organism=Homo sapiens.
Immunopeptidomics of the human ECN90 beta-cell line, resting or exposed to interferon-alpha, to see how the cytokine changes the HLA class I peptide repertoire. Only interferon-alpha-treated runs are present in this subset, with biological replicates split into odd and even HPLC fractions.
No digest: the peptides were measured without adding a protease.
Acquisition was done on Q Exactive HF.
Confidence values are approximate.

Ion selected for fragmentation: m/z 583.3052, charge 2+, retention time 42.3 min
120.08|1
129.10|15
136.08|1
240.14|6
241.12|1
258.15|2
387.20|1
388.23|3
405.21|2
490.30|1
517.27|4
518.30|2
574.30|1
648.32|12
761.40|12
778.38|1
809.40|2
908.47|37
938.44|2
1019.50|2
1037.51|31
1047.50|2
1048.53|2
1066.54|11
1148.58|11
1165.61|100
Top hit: KEFLMENRV, 0.99
Formula: C51H84N14O15S
Theoretical neutral mass: 1164.5961 Da
Precursor mass error: -0.2 ppm
Bond coverage: 7 of 8
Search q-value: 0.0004
Protein match: CST complex subunit STN1 (STN1, Q9H668)
Residues: 213-221
Protein's organism: Homo sapiens
Neutral mass: 1164.596 Da
Stretches of unproven order: N7-R8
Fragment assignments:
imm. F: 120.08
b2-H2O: 240.14
b2-NH3: 241.12
b2: 258.15
b3-H2O: 387.20
y3: 388.23
b3: 405.21
a4: 490.30
y4: 517.27
b4: 518.30
prec-H2O^2: 574.30
y5: 648.32
y6: 761.40
b6: 778.38
y7: 908.47
y8-H2O: 1019.50
y8: 1037.51
b8: 1048.53
prec: 1165.61